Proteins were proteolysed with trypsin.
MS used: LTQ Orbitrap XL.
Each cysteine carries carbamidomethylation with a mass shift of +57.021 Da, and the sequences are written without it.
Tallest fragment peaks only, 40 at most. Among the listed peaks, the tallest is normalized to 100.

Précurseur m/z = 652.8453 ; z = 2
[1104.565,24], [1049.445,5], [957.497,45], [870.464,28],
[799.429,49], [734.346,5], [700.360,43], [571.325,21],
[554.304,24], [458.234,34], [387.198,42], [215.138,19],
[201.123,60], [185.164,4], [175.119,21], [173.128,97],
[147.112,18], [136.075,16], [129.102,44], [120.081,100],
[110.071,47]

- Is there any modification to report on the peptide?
  No modifications to list.

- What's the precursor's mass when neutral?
  1303.676 Da, i.e. (m/z − 1.00728) × 2.

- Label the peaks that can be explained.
  387.198 [y3 +PRD], 458.234 [y4 +A], 700.360 [y6 +EL], 799.429 [y7 +V], 870.464 [y8 +A], 957.497 [y9 +S], 1104.565 [y10 +F], 201.123 [b2 +SL], 173.128 [a2], 120.081 [F immonium]

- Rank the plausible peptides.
  1. SLFSAVELAPRD (99%)

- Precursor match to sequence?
  The calculated m/z is 652.8459, so the error is -0.9 ppm.

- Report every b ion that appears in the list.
  b2.

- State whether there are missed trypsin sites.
  Number missed: 1, directly after R11.

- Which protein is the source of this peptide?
  Aminotransferase (tyrB, Q88LG1), residues 2 to 13.